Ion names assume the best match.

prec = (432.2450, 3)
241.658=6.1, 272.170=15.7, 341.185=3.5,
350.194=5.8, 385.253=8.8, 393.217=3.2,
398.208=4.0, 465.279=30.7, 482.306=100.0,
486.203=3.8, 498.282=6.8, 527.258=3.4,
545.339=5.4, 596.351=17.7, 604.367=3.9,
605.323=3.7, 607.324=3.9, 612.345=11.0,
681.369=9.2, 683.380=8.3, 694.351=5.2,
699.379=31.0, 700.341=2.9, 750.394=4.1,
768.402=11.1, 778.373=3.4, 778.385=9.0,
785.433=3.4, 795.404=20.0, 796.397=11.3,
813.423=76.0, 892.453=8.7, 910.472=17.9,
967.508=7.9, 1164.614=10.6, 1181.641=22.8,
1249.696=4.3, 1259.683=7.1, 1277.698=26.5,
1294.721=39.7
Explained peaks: y4^2 at 241.66, y2 at 272.17, b5-18^2 at 341.19, b5^2 at 350.19, y3 at 385.25, b6-18^2 at 398.21, b3 at 465.28, y4 at 482.31, y5 at 596.35, b4 at 612.35, b5-18 at 681.37, y6 at 683.38, b5 at 699.38, b6-18 at 795.40, b6-17 at 796.40, b6 at 813.42, b7-18 at 892.45, b7 at 910.47, y8 at 967.51, y9-17 at 1164.61, y9 at 1181.64, prec at 1294.72
Putative peptide: LK[+86.0368]HFSNPIPR
Assignment confidence: strong, 90%
Modifications: hydroxyisobutyrylation on K2
Chemical formula: C60H95N17O15
Matched intensity: 81%
Backbone bonds with an ion: 8 of 9
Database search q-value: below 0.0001
Organism: Mus musculus

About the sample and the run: Sample source (organism): Mus musculus. Conditions of this sample: material: kidney. Enzyme used for proteolysis: trypsin. Data acquired on timsTOF Pro. Where isotope peaks gave a fragment's charge, it was converted to its singly charged m/z.